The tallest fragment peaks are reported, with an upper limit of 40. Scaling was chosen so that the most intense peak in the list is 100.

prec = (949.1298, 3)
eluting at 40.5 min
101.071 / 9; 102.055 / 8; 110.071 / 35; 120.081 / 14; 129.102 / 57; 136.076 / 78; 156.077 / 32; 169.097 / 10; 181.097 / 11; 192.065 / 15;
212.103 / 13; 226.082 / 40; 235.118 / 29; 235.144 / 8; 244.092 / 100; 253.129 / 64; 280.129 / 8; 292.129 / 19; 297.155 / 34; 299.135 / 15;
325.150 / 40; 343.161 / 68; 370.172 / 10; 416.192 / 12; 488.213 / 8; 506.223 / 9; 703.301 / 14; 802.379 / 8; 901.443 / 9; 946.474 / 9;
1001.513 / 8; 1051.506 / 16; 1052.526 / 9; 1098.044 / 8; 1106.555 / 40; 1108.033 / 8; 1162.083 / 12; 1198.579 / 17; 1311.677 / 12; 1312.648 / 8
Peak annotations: [(101.071, "imm. Q"), (102.055, "a1"), (110.071, "imm. H"), (120.081, "imm. F"), (136.076, "imm. Y"), (156.077, "y1"), (212.103, "int(PN)"), (226.082, "b2-H2O"), (235.118, "y2-H2O"), (244.092, "b2"), (253.129, "y2"), (292.129, "int(YQ)"), (299.135, "int(PNS)"), (325.150, "b3-H2O"), (343.161, "b3"), (370.172, "int(PNSA)"), (416.192, "y3"), (488.213, "b4-H2O"), (506.223, "b4"), (1051.506, "y8"), (1098.044, "y19-NH3^2+"), (1106.555, "y19^2+"), (1198.579, "y9")]
Candidates:
1) ENVYQPNSAFADVVIFHQNKQYPH, probability 90%
Mods: none
Formula: C130H185N35O38
Matched intensity: 74%
Measured neutral mass: 2844.368 Da

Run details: The origin of the sample is Diaphorina citri. No protease was used to prepare these peptides. Note that the instrument was Orbitrap Fusion Lumos.